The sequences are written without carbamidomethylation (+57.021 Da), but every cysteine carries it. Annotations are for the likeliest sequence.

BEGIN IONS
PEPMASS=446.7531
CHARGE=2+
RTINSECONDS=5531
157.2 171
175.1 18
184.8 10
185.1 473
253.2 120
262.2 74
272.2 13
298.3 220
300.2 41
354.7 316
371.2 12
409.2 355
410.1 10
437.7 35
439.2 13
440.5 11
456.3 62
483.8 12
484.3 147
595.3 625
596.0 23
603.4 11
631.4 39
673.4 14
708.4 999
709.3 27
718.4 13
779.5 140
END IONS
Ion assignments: 157.2 (a(2)); 175.1 (y(1)); 185.1 (b(2)); 262.2 (y(2)); 298.3 (b(3)); 354.7 (y(5)++); 409.2 (y(3)); 410.1 (y(3) iso1); 437.7 (precursor-H2O++); 456.3 (a(4)); 484.3 (b(4)); 595.3 (y(4)); 631.4 (b(5)); 708.4 (y(5)); 709.3 (y(5) iso1); 718.4 (b(6)); 779.5 (y(6))
Possible identities:
1. IALWFSR: very high, 99%
PTMs: none
Formula: C44H65N11O9
Calculated mass: 891.4967 Da
Mass error: -5.6 ppm
Share of listed intensity explained: 93%
Bonds covered: 6 of 6
Neutral mass: 891.492 Da
Stretches of unproven order: none

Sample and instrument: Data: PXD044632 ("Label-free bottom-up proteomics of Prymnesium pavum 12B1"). This sample is of Prymnesium parvum origin. The sample was digested using trypsin. MS instrument: Orbitrap Fusion | fragmentation: CID. The fragment scans are low resolution (about ±0.5 m/z).